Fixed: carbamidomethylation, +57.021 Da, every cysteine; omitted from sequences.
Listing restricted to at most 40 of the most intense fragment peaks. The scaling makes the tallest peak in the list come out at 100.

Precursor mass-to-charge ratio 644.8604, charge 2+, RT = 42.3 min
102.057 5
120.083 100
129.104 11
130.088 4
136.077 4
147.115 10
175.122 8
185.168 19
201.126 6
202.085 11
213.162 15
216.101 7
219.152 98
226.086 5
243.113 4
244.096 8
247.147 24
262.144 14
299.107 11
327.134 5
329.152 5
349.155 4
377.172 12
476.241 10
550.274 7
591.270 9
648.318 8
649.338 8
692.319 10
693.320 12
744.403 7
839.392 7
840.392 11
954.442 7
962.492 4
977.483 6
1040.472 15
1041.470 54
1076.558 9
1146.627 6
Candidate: IVVNDVVMTNGK
ID confidence: 90%
Modifications: none
Chemical formula: C55H97N15O18S
Theoretical neutral mass: 1287.6857 Da
Precursor error: +16.0 ppm
From protein: Pseudouridine synthase (BTBSAS_80008, A0A1D2L4C4)
Protein positions: 27-38
Organism: Brochothrix thermosphacta
Neutral mass: 1287.706 Da
Fragment annotation: a2 (185.168); b2 (213.162); y1-H2O (129.104); y1 (147.115); y10 (1076.558); y6 (649.338); y5 (550.274); y9 (977.483); y1-NH3 (130.088)
Another precursor seems to contribute: FVSNFTDVDDK [z=2] - b2 (247.147); y2 (262.144); y3 (377.172); y4 (476.241); y5 (591.270); y6 (692.319); y7 (839.392); y9 (1040.472)

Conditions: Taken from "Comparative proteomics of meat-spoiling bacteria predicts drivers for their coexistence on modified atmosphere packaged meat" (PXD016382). Sample conditions: material: bacterial cells; medium: meat simulation medium; time: exponential growth phase. The sample was digested using trypsin. Tandem mass spectra were obtained on Q Exactive HF-X by means of HCD fragmentation.